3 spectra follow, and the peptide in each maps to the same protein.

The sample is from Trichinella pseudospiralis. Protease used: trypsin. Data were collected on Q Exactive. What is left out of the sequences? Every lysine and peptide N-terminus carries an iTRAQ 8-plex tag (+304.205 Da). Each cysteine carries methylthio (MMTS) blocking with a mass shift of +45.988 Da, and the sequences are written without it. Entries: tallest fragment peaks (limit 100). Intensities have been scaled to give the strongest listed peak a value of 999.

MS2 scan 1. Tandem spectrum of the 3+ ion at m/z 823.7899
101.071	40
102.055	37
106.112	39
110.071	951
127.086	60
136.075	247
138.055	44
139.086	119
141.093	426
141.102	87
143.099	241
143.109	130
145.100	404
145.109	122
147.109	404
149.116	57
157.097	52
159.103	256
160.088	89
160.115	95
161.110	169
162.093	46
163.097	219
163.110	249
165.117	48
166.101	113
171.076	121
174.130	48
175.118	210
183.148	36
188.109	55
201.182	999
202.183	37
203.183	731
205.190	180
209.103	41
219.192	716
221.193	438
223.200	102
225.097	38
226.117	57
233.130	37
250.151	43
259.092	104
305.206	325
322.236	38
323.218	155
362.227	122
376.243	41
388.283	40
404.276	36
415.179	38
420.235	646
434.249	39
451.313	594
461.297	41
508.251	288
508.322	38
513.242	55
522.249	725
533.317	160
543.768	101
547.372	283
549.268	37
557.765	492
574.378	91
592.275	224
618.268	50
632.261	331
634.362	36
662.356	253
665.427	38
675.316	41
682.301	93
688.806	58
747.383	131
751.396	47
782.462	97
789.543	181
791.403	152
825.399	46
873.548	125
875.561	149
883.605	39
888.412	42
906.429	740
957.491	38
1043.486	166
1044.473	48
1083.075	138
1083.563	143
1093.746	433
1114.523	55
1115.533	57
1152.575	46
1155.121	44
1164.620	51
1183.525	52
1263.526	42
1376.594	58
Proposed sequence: DLEEDHACIPLKK
How sure: confident
Runners-up: -
Peak labels: 451.313 is y1, 883.605 is y2, 1093.746 is y4, 547.372 is y4^2+, 782.462 is y8^2+, 420.235 is b1, 533.317 is b2, 662.356 is b3, 791.403 is b4, 906.429 is b5, 1043.486 is b6, 522.249 is b6^2+, 1114.523 is b7, 557.765 is b7^2+, 1263.526 is b8, 632.261 is b8^2+, 1376.594 is b9, 688.806 is b9^2+, 888.412 is b5-18, 513.242 is b6-18^2+, 634.362 is a3, 102.055 is immonium E, 110.071 is immonium H, 1115.533 is b7 M+1

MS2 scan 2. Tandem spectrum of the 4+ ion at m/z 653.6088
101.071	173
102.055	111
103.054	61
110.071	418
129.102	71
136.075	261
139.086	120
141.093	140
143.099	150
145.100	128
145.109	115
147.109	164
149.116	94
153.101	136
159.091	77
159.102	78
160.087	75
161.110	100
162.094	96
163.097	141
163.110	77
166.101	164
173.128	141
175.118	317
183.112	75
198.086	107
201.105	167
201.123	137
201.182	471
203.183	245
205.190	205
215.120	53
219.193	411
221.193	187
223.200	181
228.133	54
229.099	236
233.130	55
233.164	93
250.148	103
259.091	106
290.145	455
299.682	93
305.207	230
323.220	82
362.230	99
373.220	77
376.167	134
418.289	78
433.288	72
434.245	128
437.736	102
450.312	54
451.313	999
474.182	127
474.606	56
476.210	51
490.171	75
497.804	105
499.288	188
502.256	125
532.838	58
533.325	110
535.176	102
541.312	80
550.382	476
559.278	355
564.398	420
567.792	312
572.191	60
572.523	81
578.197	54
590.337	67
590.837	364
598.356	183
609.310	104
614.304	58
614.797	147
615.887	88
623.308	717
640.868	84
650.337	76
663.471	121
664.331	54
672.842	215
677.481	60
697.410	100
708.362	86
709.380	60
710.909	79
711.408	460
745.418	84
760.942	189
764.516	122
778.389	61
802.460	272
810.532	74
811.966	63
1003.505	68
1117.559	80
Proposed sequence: GHVFEENQVAGTPMFIVK
How sure: confident
Runners-up: -
Peak labels: 451.313 is y1, 550.382 is y2, 663.471 is y3, 810.532 is y4, 362.230 is b1, 499.288 is b2, 250.148 is b2^2+, 598.356 is b3, 299.682 is b3^2+, 745.418 is b4, 373.220 is b4^2+, 437.736 is b5^2+, 1003.505 is b6, 502.256 is b6^2+, 1117.559 is b7, 559.278 is b7^2+, 623.308 is b8^2+, 672.842 is b9^2+, 708.362 is b10^2+, 590.337 is y8-17^2+, 614.304 is b8-18^2+, 614.797 is b8-17^2+, 664.331 is b9-17^2+, 778.389 is b12-18^2+, 228.133 is VAG internal, 376.167 is PMF internal, 101.071 is immonium Q, 102.055 is immonium E, 110.071 is immonium H, 305.207 is whole tag

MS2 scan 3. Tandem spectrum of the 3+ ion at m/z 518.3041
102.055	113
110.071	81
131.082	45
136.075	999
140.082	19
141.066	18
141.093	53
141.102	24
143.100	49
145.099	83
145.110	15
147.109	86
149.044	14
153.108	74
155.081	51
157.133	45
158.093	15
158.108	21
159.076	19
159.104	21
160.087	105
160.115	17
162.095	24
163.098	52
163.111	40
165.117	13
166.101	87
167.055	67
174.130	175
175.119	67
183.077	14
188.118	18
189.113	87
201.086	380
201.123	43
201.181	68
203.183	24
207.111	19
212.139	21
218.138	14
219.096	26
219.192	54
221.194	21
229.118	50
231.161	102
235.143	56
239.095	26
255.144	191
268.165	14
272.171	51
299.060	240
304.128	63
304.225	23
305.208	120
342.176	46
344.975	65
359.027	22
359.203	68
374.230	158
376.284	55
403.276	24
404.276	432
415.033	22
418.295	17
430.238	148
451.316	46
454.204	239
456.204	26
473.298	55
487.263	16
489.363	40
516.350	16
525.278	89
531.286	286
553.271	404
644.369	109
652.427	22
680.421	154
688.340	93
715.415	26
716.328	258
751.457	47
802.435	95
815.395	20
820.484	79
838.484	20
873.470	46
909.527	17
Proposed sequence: VLYASALTASPR
How sure: confident
Runners-up: -
Peak labels: 175.119 is y1, 272.171 is y2, 359.203 is y3, 430.238 is y4, 531.286 is y5, 644.369 is y6, 715.415 is y7, 802.435 is y8, 873.470 is y9, 404.276 is b1, 680.421 is b3, 751.457 is b4, 838.484 is b5, 909.527 is b6, 158.093 is y1-17, 255.144 is y2-17, 342.176 is y3-17, 207.111 is y4-17^2+, 820.484 is b5-18, 376.284 is a1, 489.363 is a2, 652.427 is a3, 131.082 is AS-28 internal, 141.066 is AS-18 internal, 159.076 is AS internal, 136.075 is immonium Y, 305.208 is whole tag

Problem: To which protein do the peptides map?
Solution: Elongation factor 2 (eef-2, A0A0V0Y7C1).

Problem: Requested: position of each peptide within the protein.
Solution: DLEEDHACIPLKK (554-566), VLYASALTASPR (729-740), GHVFEENQVAGTPMFIVK (769-786).

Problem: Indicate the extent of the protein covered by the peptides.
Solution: The peptides cover 43 of the 859 residues, i.e. 5%.